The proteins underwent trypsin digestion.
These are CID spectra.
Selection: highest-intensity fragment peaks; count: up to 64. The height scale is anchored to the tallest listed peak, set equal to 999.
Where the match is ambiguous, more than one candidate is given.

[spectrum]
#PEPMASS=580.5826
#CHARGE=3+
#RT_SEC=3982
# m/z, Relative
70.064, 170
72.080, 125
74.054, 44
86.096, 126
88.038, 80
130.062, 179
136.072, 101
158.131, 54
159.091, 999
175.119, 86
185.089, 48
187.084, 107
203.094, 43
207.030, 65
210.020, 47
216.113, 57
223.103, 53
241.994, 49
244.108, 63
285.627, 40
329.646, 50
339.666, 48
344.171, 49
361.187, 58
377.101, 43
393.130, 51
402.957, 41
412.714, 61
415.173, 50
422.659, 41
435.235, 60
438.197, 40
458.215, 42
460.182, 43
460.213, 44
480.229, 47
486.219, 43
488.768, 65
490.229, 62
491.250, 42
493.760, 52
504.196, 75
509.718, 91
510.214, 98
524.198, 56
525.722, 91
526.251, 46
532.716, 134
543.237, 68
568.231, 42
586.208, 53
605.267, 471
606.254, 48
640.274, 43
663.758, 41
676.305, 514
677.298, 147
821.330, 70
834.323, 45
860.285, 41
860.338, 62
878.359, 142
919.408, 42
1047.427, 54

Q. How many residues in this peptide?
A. A total of 15 residues.

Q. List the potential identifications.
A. SPTEAGYDGWADEWR 99%

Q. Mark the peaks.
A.
- 70.064: imm P
- 88.038: imm D
- 159.091: imm W
- 175.119: y1
- 185.089: b2
- 216.113: int. GW-CO
- 244.108: int. GW
- 329.646: y5-H2O++
- 344.171: y2-NH3
- 460.213: y7++
- 486.219: b5
- 543.237: b6
- 605.267: y4
- 676.305: y5
- 821.330: b8
- 860.338: b9-H2O
- 878.359: b9
- 919.408: y7

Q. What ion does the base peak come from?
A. m/z 159.091: imm W, the immonium ion of tryptophan.

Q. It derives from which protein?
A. Adhesin (znuA, I3R775), residues 341 to 355.